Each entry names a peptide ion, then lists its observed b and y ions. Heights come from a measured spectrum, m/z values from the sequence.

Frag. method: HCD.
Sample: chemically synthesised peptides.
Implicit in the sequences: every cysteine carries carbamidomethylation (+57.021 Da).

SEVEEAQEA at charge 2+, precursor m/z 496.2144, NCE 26
ion at 217.082, 100 "b2"
ion at 219.098, 30 "y2"
ion at 316.150, 35 "b3"
ion at 445.193, 49 "b4"
ion at 574.235, 72 "b5"
ion at 645.273, 61 "b6"
ion at 773.331, 29 "b7"

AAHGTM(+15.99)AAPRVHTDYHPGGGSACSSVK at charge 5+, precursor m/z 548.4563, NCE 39
ion at 143.081, 15 "b2"
ion at 147.113, 100 "y1"
ion at 219.608, 2 "b5²⁺"
ion at 246.181, 39 "y2"
ion at 280.140, 81 "b3"
ion at 290.642, 10 "y5²⁺"
ion at 293.126, 20 "b6²⁺"
ion at 326.160, 4 "y6²⁺"
ion at 328.645, 7 "b7²⁺"
ion at 333.213, 40 "y3"
ion at 337.162, 20 "b4"
ion at 364.163, 15 "b8²⁺"
ion at 420.245, 80 "y4"
ion at 438.210, 21 "b5"
ion at 478.230, 12 "b14³⁺"
ion at 490.740, 13 "b10²⁺"
ion at 503.735, 68 "y11²⁺"
ion at 540.274, 7 "b11²⁺"
ion at 572.264, 6 "y12²⁺"
ion at 578.271, 5 "b16³⁺"
ion at 580.276, 77 "y5"
ion at 585.245, 21 "b6"
ion at 608.804, 7 "b12²⁺"
ion at 651.313, 32 "y6"
ion at 656.282, 27 "b7"
ion at 667.643, 11 "b20³⁺"
ion at 671.318, 11 "y19³⁺"
ion at 696.654, 7 "b21³⁺"
ion at 716.841, 39 "b14²⁺"
ion at 727.319, 25 "b8"
ion at 795.367, 12 "y8"
ion at 798.373, 15 "b15²⁺"
ion at 852.388, 31 "y9"
ion at 866.902, 8 "b16²⁺"
ion at 909.409, 62 "y10"
ion at 1006.462, 52 "y11"
ion at 1006.474, 52 "y19²⁺"

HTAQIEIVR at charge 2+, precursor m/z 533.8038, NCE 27
ion at 175.119, 10 "y1"
ion at 239.114, 62 "b2"
ion at 274.187, 2 "y2"
ion at 310.151, 4 "b3"
ion at 379.232, 1 "y6²⁺"
ion at 387.271, 6 "y3"
ion at 438.210, 5 "b4"
ion at 465.274, 2 "y8²⁺"
ion at 516.314, 13 "y4"
ion at 551.294, 4 "b5"
ion at 629.398, 10 "y5"
ion at 680.336, 5 "b6"
ion at 757.457, 18 "y6"
ion at 793.420, 4 "b7"
ion at 828.494, 100 "y7"
ion at 892.489, 4 "b8"
ion at 929.541, 74 "y8"

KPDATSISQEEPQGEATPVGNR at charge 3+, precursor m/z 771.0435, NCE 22
ion at 271.656, 5 "y5²⁺"
ion at 322.180, 3 "y6²⁺"
ion at 346.183, 6 "y3"
ion at 529.262, 7 "b10²⁺"
ion at 542.305, 32 "y5"
ion at 563.286, 100 "y11²⁺"
ion at 593.783, 10 "b11²⁺"
ion at 600.299, 3 "b6"
ion at 627.807, 6 "y12²⁺"
ion at 642.309, 2 "b12²⁺"
ion at 643.352, 15 "y6"
ion at 692.329, 2 "y13²⁺"
ion at 706.339, 7 "b13²⁺"
ion at 713.383, 8 "b7"
ion at 714.389, 18 "y7"
ion at 734.849, 3 "b14²⁺"
ion at 756.358, 4 "y14²⁺"
ion at 799.371, 10 "b15²⁺"
ion at 799.874, 14 "y15²⁺"
ion at 834.889, 10 "b16²⁺"
ion at 843.432, 5 "y8"
ion at 885.413, 15 "b17²⁺"
ion at 900.453, 19 "y9"
ion at 928.473, 5 "b9"
ion at 983.474, 3 "b19²⁺"
ion at 1028.512, 3 "y10"
ion at 1057.516, 5 "b10"
ion at 1125.565, 23 "y11"
ion at 1186.559, 44 "b11"

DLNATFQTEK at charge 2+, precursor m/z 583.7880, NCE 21
ion at 147.113, 10 "y1"
ion at 229.118, 100 "b2"
ion at 276.155, 7 "y2"
ion at 326.669, 1 "y5²⁺"
ion at 343.161, 65 "b3"
ion at 377.203, 24 "y3"
ion at 412.711, 1 "y7²⁺"
ion at 414.198, 47 "b4"
ion at 469.733, 66 "y8²⁺"
ion at 505.262, 17 "y4"
ion at 515.246, 15 "b5"
ion at 526.275, 7 "y9²⁺"
ion at 652.330, 48 "y5"
ion at 662.314, 2 "b6"
ion at 753.378, 84 "y6"
ion at 790.373, 3 "b7"
ion at 824.415, 54 "y7"
ion at 891.421, 1 "b8"
ion at 938.458, 87 "y8"
ion at 1020.463, 1 "b9"

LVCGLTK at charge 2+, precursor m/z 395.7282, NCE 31
ion at 147.113, 9 "y1"
ion at 213.160, 12 "b2"
ion at 248.160, 27 "y2"
ion at 289.652, 2 "y5²⁺"
ion at 339.186, 1 "y6²⁺"
ion at 361.245, 5 "y3"
ion at 418.266, 16 "y4"
ion at 430.212, 3 "b4"
ion at 578.297, 100 "y5"
ion at 677.365, 42 "y6"

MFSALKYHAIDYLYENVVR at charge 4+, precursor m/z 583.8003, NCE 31
ion at 175.119, 34 "y1"
ion at 274.187, 33 "y2"
ion at 279.116, 26 "b2"
ion at 487.299, 100 "y4"
ion at 525.266, 15 "b9²⁺"
ion at 616.341, 96 "y5"
ion at 639.321, 68 "b11²⁺"
ion at 720.853, 67 "b12²⁺"
ion at 777.395, 44 "b13²⁺"
ion at 779.405, 69 "y6"
ion at 1162.608, 23 "b10"

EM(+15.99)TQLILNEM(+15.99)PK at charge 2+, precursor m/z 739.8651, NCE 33
ion at 147.113, 7 "y1"
ion at 244.166, 53 "y2"
ion at 277.085, 44 "b2"
ion at 378.133, 10 "b3"
ion at 391.201, 26 "y3"
ion at 506.192, 9 "b4"
ion at 520.244, 18 "y4"
ion at 619.276, 11 "b5"
ion at 634.286, 48 "y5"
ion at 732.360, 4 "b6"
ion at 747.371, 100 "y6"
ion at 860.455, 78 "y7"
ion at 973.539, 49 "y8"
ion at 1101.597, 10 "y9"
ion at 1202.645, 22 "y10"

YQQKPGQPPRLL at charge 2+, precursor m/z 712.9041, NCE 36
ion at 292.129, 24 "b2"
ion at 401.287, 1 "y3"
ion at 420.188, 5 "b3"
ion at 439.266, 1 "y8²⁺"
ion at 498.340, 2 "y4"
ion at 503.314, 3 "y9²⁺"
ion at 548.283, 1 "b4"
ion at 590.815, 1 "b10²⁺"
ion at 595.393, 26 "y5"
ion at 631.372, 1 "y11²⁺"
ion at 645.336, 1 "b5"
ion at 702.357, 1 "b6"
ion at 723.451, 2 "y6"
ion at 780.473, 6 "y7"
ion at 830.416, 1 "b7"
ion at 877.525, 100 "y8"
ion at 1005.620, 11 "y9"
ion at 1133.679, 10 "y10"